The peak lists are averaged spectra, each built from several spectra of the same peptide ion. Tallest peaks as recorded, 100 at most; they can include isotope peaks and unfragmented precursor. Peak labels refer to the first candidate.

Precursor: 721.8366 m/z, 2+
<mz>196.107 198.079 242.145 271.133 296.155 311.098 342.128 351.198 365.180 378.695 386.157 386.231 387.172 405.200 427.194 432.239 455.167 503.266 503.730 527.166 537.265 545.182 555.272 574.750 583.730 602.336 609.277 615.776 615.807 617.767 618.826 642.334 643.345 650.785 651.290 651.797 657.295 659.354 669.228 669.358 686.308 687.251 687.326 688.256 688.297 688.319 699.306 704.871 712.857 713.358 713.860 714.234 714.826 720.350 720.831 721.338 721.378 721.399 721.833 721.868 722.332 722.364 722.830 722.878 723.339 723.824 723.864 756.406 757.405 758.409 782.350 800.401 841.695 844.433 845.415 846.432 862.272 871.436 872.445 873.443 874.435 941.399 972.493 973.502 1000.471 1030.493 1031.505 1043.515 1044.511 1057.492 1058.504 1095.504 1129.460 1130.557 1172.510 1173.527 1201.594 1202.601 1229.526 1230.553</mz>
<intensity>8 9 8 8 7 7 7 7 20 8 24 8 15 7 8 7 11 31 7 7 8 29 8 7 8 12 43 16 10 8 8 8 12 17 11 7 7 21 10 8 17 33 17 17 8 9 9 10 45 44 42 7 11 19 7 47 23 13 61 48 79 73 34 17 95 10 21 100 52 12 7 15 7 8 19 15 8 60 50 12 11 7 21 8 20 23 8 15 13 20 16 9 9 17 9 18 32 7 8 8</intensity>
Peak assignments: 432.24 y3, 503.27 y4, 602.34 y5, 659.35 y6, 756.41 y7, 378.70 y7++, 871.44 y8, 1000.47 y9, 1057.49 y10, 1172.51 y11, 1229.53 y12, 650.79 y13++, 686.31 y14++, 271.13 b4, 386.16 b5, 687.25 b8, 642.33 y6-NH3, 196.11 b3-H2O, 669.23 b8-H2O, 721.83 prec++, 242.15 internal-VAA, 342.13 internal-EDP, 651.29 y13++ iso1, 651.80 y13++ iso2, 688.26 b8 iso1, 722.33 prec++ iso1, 722.83 prec++ iso2, 757.41 y7 iso1, 758.41 y7 iso2, 872.45 y8 iso1, 873.44 y8 iso2, 874.44 y8 iso3, 1058.50 y10 iso1
Sequence: AAAGDGEDPGVAAWR
Estimated probability: 0.99
Modified residues: none; Monoisotopic mass: 1441.6586 Da; Intensity explained: 41%; Cleavages seen: 12 of 14

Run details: This one is from Zea mays. Acquired with CID fragmentation.